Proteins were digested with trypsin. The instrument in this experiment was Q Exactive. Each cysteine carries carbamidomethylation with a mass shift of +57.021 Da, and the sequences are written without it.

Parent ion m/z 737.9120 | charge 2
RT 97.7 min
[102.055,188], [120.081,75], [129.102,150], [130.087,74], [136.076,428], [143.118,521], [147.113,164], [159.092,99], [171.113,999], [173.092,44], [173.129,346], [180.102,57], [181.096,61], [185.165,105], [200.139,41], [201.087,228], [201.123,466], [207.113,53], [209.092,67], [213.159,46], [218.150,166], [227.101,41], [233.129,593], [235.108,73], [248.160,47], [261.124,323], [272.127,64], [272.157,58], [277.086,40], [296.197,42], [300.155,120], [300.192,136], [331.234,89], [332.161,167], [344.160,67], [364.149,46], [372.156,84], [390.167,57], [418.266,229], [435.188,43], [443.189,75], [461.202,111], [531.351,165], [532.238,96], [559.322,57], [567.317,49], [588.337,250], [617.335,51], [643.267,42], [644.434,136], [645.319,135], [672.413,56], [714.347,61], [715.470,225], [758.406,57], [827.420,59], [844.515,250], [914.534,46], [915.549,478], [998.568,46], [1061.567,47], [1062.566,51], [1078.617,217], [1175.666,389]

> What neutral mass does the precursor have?
1473.809 Da = 2 × (m/z − 1.00728).

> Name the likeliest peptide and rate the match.
1) VAEPYAEALLSLAK | firm, 99%

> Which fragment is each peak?
147.11: y1; 218.15: y2; 331.23: y3; 418.27: y4; 531.35: y5; 644.43: y6; 715.47: y7; 844.52: y8; 915.55: y9; 1078.62: y10; 1175.67: y11; 588.34: y11++; 171.11: b2; 300.16: b3; 129.10: y1-H2O; 130.09: y1-NH3; 200.14: y2-H2O; 201.12: y2-NH3; 143.12: a2; 272.16: a3; 173.09: int. AE-CO; 201.09: int. AE; 207.11: int. YA-CO; 209.09: int. EP-H2O; 227.10: int. EP; 233.13: int. PY-CO; 235.11: int. YA; 261.12: int. PY; 272.13: int. AEA; 332.16: int. PYA; 364.15: int. YAE; 372.16: int. EPY-H2O; 390.17: int. EPY; 435.19: int. YAEA; 461.20: int. AEPY; 532.24: int. PYAEA; 102.06: immonium E; 136.08: immonium Y

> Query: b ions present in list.
b2 and b3.